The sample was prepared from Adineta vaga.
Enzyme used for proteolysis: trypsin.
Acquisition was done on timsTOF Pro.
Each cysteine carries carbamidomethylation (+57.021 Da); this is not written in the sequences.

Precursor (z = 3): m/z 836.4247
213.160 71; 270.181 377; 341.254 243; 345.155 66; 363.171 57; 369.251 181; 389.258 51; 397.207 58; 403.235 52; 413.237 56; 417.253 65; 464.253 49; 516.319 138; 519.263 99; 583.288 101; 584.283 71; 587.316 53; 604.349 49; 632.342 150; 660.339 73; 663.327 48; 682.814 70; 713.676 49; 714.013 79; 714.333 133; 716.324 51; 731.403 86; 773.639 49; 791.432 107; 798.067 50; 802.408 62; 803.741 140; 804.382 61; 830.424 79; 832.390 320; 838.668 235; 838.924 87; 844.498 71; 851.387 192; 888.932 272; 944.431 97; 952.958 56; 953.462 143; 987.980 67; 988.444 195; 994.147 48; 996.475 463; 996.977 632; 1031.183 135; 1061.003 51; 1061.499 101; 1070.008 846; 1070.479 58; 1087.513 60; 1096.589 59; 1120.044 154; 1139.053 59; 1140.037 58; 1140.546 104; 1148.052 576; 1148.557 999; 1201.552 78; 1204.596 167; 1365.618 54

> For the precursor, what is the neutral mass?
Result 2506.252 Da; calc: (m/z − 1.00728) × 3.

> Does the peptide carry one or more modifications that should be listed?
No modification to report.

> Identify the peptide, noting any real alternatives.
VLGVFSQIGELYNVHHMWSYK (very high)

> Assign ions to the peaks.
213.160: b2; 270.181: b3; 341.254: a4; 369.251: b4; 397.207: y3; 413.237: internal-IGEL; 516.319: b5; 583.288: y4; 682.814: y10^2; 714.333: y5; 731.403: b7; 830.424: p-H2O^3; 832.390: y13^2; 844.498: b8; 851.387: y6; 888.932: y14^2; 952.958: y15^2; 988.444: y7; 996.475: y16^2; 996.977: y16^2 iso1; 1061.003: y17-H2O^2; 1061.499: y17-NH3^2; 1070.008: y17^2; 1070.479: y8-NH3; 1087.513: y8; 1139.053: y19-H2O^2; 1148.052: y19^2; 1148.557: y19^2 iso1; 1201.552: y9; 1204.596: y20^2

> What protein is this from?
6-phosphofructokinase (XAT740_LOCUS45604, A0A815ZF07, Adineta ricciae), residues 202 to 222; the same sequence is also encoded elsewhere (other genes: 6).